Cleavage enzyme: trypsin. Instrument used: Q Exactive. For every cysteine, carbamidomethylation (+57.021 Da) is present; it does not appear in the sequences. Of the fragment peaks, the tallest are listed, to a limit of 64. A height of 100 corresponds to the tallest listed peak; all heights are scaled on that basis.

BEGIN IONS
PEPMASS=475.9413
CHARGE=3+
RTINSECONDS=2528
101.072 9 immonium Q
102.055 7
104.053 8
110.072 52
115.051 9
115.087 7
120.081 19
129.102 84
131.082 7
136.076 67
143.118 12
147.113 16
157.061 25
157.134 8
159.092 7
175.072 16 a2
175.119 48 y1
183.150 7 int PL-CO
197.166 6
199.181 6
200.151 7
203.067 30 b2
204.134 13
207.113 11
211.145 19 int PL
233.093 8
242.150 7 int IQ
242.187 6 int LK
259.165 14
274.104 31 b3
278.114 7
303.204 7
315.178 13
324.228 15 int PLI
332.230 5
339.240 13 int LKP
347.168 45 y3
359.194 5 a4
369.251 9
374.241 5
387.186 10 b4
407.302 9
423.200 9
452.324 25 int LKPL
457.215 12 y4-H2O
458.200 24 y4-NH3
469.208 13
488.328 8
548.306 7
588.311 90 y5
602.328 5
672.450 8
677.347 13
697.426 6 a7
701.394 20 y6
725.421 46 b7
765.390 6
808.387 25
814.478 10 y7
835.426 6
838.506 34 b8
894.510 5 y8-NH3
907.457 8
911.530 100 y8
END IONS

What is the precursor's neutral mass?
1424.802 Da, from (m/z − 1.00728) × 3.

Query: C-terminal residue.
R, that is, arginine.

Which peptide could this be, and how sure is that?
SDALKPLIIQGDR
Reliability: confident, 99%
Further peaks fit a co-eluting peptide: DGLYAVMETDKGK (3+, m/z 476.24): y1 147.113, y2 204.134, y3 332.230, y5 548.306, y6 677.347, y7 808.387, y8 907.457